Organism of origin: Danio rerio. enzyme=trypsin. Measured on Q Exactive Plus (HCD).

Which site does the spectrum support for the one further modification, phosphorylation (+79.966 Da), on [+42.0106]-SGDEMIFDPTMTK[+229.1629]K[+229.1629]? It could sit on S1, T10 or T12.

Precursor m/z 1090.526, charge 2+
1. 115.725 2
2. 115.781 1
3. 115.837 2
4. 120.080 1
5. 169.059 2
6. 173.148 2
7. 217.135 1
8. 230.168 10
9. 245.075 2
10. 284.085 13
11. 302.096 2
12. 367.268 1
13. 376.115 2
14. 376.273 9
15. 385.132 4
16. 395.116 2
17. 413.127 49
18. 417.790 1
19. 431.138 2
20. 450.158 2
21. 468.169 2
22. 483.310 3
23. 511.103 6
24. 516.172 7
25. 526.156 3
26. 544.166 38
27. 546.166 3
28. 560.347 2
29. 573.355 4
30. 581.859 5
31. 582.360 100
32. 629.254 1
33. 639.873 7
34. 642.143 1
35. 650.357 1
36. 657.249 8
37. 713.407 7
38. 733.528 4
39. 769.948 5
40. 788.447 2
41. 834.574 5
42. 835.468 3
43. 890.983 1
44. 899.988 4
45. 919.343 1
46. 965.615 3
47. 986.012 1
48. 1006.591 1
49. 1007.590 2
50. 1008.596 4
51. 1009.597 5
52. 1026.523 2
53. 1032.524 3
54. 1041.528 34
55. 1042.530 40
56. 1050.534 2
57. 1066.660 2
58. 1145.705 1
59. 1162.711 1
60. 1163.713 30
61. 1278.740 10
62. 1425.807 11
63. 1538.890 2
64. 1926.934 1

Take y6 at 1163.713, y7 at 1278.740 and y8 at 1425.807: this evidence fits S1 and not T10. For y6 at 1163.713, y7 at 1278.740 and y8 at 1425.807, S1 gives a match and placement on T12 gives none. [+42.0106]-S[+79.9663]GDEMIFDPTMTK[+229.1629]K[+229.1629], with S1 as the site.

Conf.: confident
Assignments:
* 120.080 = immonium F
* 169.059 = b2-H3PO4
* 230.168 = whole tag
* 245.075 = internal-DE
* 284.085 = b3-H3PO4
* 302.096 = internal-GDE
* 376.115 = internal-DEM
* 376.273 = y1
* 413.127 = b4-H3PO4
* 511.103 = b4
* 544.166 = b5-H3PO4
* 639.873 = y7++
* 642.143 = b5
* 657.249 = b6-H3PO4
* 713.407 = y8++
* 733.528 = y2
* 769.948 = y9++
* 788.447 = internal-PTMTK[+229.1629]
* 834.574 = y3
* 835.468 = y10++
* 890.983 = y11-H2O++
* 899.988 = y11++
* 919.343 = b8-H3PO4
* 965.615 = y4
* 986.012 = y13++
* 1041.528 = prec-H3PO4++
* 1066.660 = y5
* 1145.705 = y6-H2O
* 1163.713 = y6
* 1278.740 = y7
* 1425.807 = y8
* 1538.890 = y9